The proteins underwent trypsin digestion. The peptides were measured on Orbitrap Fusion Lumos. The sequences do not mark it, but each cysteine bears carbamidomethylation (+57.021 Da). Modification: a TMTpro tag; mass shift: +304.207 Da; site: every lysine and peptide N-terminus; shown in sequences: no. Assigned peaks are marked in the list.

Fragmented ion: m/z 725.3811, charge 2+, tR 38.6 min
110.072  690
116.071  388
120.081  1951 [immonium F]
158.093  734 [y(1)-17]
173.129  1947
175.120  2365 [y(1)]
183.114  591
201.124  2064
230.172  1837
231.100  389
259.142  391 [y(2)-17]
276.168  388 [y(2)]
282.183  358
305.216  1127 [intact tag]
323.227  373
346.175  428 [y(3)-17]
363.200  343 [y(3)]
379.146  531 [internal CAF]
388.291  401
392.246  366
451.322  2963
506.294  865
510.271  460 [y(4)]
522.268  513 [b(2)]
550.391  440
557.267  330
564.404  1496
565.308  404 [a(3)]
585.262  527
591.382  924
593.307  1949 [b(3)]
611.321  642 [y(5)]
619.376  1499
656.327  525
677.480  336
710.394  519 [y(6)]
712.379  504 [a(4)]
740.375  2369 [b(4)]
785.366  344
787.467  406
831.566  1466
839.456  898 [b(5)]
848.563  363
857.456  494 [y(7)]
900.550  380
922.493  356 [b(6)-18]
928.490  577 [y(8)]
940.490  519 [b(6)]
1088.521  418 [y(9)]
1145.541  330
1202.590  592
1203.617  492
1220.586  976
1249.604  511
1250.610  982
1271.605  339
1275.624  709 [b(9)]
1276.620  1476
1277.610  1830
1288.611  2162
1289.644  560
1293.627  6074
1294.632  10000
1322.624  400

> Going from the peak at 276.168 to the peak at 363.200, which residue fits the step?
For a gap of 87.032, the match is serine (S), with residue mass 87.032.

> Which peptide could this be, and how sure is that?
GCAFVTFSTR, 99%

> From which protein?
CUGBP Elav-like family member 2 (Celf2, Q9Z0H4), residues 173 to 182.